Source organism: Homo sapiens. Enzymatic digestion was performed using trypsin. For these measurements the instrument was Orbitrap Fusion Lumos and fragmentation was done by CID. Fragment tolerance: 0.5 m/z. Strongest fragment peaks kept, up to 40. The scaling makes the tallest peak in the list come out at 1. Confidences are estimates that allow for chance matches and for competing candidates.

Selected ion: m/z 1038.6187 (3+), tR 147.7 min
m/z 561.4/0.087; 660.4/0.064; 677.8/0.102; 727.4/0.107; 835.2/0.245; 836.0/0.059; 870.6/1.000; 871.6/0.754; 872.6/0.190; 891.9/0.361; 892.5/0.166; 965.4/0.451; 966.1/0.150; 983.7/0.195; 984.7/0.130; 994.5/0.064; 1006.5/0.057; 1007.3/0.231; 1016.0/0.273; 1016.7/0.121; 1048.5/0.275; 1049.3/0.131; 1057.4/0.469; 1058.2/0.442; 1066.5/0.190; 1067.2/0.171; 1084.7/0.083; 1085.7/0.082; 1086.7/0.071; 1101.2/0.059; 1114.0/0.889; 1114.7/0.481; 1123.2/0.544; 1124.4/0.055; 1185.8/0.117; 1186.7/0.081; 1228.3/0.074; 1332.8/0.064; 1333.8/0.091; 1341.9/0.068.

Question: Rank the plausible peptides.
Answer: (+229.16)-QEIEK(+229.16)PVAVSELFTTLPIVQGK(+229.16)
ID confidence: very strong, 99%

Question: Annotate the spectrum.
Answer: 561.4 y3, 660.4 y4, 870.6 y6, 983.7 y7, 1084.7 y8, 1185.8 y9, 1332.8 y10, 966.1 y16(2+), 677.8 b8(2+), 727.4 b9(2+), 835.2 b11(2+), 891.9 b12(2+), 965.4 b13(2+), 1016.0 b14(2+), 1066.5 b15(2+), 1114.0 b16-H2O(2+), 984.7 y7 13C, 1186.7 y9 13C

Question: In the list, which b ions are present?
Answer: b8, b9, b11, b12, b13, b14 and b15.

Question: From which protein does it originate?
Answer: Ribonuclease P protein subunit p30 (RPP30, P78346), residues 46 to 67.

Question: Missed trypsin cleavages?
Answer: The peptide contains none.